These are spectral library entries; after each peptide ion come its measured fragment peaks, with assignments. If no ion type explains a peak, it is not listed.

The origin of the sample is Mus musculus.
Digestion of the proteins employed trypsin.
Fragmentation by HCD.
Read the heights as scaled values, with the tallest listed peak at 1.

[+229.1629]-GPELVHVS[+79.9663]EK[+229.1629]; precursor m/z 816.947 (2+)
[
(110.072 0.04) [imm H]
(230.171 0.35) [tag ion]
(237.135 0.02) [internal-VH]
(259.197 0.02) [a1]
(287.192 0.08) [b1]
(340.188 0.02) [internal-PEL]
(376.277 0.07) [y1]
(405.738 0.03) [y5-H3PO4^2]
(485.293 0.04) [a3]
(505.319 0.06) [y2]
(513.289 0.19) [b3]
(574.341 0.10) [y3-H3PO4]
(576.315 0.01) [internal-PELVH]
(598.378 0.06) [a4]
(624.863 0.03) [y9-H3PO4^2]
(626.372 0.23) [b4]
(673.410 0.14) [y4-H3PO4]
(697.448 0.05) [a5]
(725.441 0.20) [b5]
(767.955 1.00) [parent-H3PO4^2]
(810.468 0.18) [y5-H3PO4]
(834.504 0.03) [a6]
(862.499 0.14) [b6]
(909.538 0.07) [y6-H3PO4]
(961.569 0.04) [b7]
(1022.622 0.03) [y7-H3PO4]
(1030.588 0.02) [b8-H3PO4]
(1159.628 0.01) [b9-H3PO4]
(1248.725 0.03) [y9-H3PO4]
]
How sure: almost certain

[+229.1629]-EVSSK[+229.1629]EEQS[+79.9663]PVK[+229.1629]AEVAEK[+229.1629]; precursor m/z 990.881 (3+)
[
(230.171 1.00) [tag ion]
(331.218 0.09) [a1]
(359.214 0.20) [b1]
(376.277 0.25) [y1]
(430.287 0.06) [a2]
(458.282 0.13) [b2]
(505.319 0.14) [y2]
(545.316 0.07) [b3]
(576.357 0.14) [y3]
(616.887 0.10) [y7^2]
(617.388 0.10) [y7^2 M+1]
(624.351 0.05) [b7^2]
(675.426 0.12) [y4]
(714.946 0.48) [y9^2]
(722.889 0.10) [b9-H3PO4^2]
(723.392 0.15) [b9-H3PO4^2 M+1]
(749.458 0.06) [y10-H3PO4^2]
(804.469 0.09) [y5]
(875.506 0.19) [y6]
(1118.646 0.06) [b6]
(1232.766 0.05) [y7]
(1247.692 0.06) [b7]
(1248.689 0.07) [b7 M+1]
(1428.881 0.07) [y9]
(1429.892 0.07) [y9 M+1]
(1444.773 0.22) [b9-H3PO4]
]
How sure: almost certain

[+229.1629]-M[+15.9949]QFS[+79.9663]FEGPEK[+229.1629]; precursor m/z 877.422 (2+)
[
(120.081 0.05) [imm F]
(230.171 1.00) [tag ion]
(376.277 0.34) [y1]
(377.207 0.11) [b1]
(441.267 0.23) [b2-CH4SO]
(505.268 0.05) [b2]
(588.336 0.11) [b3-CH4SO]
(602.373 0.19) [y3]
(659.394 0.48) [y4]
(770.426 0.05) [y5-H2O]
(828.432 0.11) [parent-H3PO4^2]
(845.419 0.05) [parent-CH4SO^2]
(935.505 0.09) [y6]
(1004.527 0.14) [y7-H3PO4]
(1151.596 0.10) [y8-H3PO4]
(1279.654 0.06) [y9-H3PO4]
]
How sure: almost certain

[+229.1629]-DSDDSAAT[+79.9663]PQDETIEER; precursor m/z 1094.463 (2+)
[
(112.087 0.11) [imm R-NH3]
(175.120 0.53) [y1]
(230.171 0.31) [tag ion]
(304.162 0.40) [y2]
(345.198 0.31) [b1]
(470.190 0.06) [internal-PQDE]
(547.258 0.27) [b3]
(647.336 0.12) [y5]
(662.286 0.67) [b4]
(749.317 0.18) [b5]
(758.372 0.07) [y6-H2O]
(776.380 0.41) [y6]
(792.360 0.24) [a6]
(802.342 0.11) [b6-H2O]
(820.351 0.36) [b6]
(891.400 0.35) [b7]
(974.429 0.64) [b8-H3PO4]
(1045.473 1.00) [parent-H3PO4^2]
(1116.523 0.86) [y9]
(1199.550 0.12) [b10-H3PO4]
(1428.664 0.28) [y13-H3PO4]
]
How sure: almost certain

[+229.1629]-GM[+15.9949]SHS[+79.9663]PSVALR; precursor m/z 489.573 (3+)
[
(110.072 1.00) [imm H]
(112.088 0.04) [imm R-NH3]
(158.093 0.11) [y1-NH3]
(167.082 0.05) [internal-PS-H2O]
(175.119 0.52) [y1]
(185.093 0.11) [internal-PS]
(185.129 0.04) [internal-AL]
(207.089 0.04) [internal-SH-H2O]
(225.099 0.03) [internal-SH]
(230.171 0.04) [tag ion]
(271.177 0.16) [y2-NH3]
(287.192 0.11) [b1]
(329.663 0.05) [b4^2]
(342.214 0.06) [y3-NH3]
(355.199 0.04) [internal-PSVA]
(356.213 0.04) [y7-H3PO4^2]
(359.241 0.13) [y3]
(364.174 0.14) [b5-H3PO4^2]
(370.228 0.05) [b2-CH4SO]
(424.742 0.22) [y8-H3PO4^2]
(434.228 0.11) [b2]
(457.263 0.36) [b3-CH4SO]
(458.310 0.12) [y4]
(493.265 0.06) [a3]
(521.259 0.06) [b3]
(545.342 0.33) [y5]
(642.396 0.49) [y6]
(711.415 0.18) [y7-H3PO4]
(848.471 0.04) [y8-H3PO4]
]
How sure: almost certain

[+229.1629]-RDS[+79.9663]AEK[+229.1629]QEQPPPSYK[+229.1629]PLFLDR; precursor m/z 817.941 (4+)
[
(101.072 0.04) [imm Q]
(112.088 0.09) [imm R-NH3]
(158.093 0.05) [y1-NH3]
(175.120 1.00) [y1]
(230.171 0.64) [tag ion]
(251.153 0.06) [b2^2]
(386.272 0.08) [b1]
(501.300 0.20) [b2]
(570.322 0.08) [b3-H3PO4]
(615.368 0.06) [internal-EK[+229.1629]Q]
(628.362 0.06) [b7-H3PO4^2]
(640.885 0.05) [y8^2]
(684.401 0.05) [y9^2]
(692.887 0.09) [b8-H3PO4^2]
(732.927 0.17) [y10^2]
(733.426 0.20) [y10^2 M+1]
(743.417 0.22) [y6-NH3]
(756.912 0.33) [b9-H3PO4^2]
(760.439 0.29) [y6]
(781.454 0.38) [y11^2]
(781.952 0.41) [y11^2 M+1]
(805.441 0.06) [b10-H3PO4^2]
(829.982 0.44) [y12^2]
(885.495 0.08) [y13-NH3^2]
(899.520 0.06) [internal-PPPSYK[+229.1629]]
(1464.840 0.09) [y10]
(1465.837 0.16) [y10 M+1]
(1561.894 0.08) [y11]
(1562.898 0.15) [y11 M+1]
(1658.948 0.09) [y12]
]
How sure: almost certain